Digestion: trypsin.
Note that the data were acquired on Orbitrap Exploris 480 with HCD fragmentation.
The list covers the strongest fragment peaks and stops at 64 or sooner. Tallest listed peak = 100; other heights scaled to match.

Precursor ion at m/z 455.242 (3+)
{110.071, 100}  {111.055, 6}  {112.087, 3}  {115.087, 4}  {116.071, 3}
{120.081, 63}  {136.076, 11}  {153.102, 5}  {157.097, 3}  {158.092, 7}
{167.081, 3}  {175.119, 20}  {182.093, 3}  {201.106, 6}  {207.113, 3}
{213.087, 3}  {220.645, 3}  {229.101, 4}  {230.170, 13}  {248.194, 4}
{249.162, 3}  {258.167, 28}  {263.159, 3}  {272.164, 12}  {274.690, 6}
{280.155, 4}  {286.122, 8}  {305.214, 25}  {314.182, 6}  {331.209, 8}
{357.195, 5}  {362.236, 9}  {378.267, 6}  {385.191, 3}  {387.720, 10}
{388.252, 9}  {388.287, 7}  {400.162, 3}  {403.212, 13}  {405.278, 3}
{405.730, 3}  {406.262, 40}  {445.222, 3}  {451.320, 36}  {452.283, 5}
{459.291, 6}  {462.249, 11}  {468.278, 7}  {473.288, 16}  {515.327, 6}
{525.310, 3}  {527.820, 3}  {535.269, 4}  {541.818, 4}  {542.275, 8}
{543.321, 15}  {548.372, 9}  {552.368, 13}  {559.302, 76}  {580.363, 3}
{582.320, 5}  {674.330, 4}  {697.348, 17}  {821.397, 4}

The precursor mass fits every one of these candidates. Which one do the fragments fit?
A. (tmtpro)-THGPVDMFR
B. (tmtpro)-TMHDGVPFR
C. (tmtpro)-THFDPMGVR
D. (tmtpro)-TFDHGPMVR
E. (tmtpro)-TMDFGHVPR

Answer: C ((tmtpro)-THFDPMGVR).

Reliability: very high, 99%
Peak identities: 110.071 = Imm-H, 112.087 = Imm-R-NH3, 120.081 = Imm-F, 157.097 = internal-GV, 158.092 = y1-NH3, 175.119 = y1, 201.106 = internal-PM-CO, 213.087 = internal-DP, 229.101 = internal-PM, 263.159 = b2-H2O++, 272.164 = b2++, 280.155 = y5++, 286.122 = internal-PMG, 305.214 = cleaved tag, 314.182 = y3-NH3, 331.209 = y3, 378.267 = a1, 385.191 = internal-PMGV, 400.162 = internal-HFD, 403.212 = b4++, 406.262 = b1, 445.222 = y4-NH3, 462.249 = y4, 515.327 = a2, 525.310 = b2-H2O, 542.275 = y5-NH3, 543.321 = b2, 559.302 = y5, 674.330 = y6, 821.397 = y7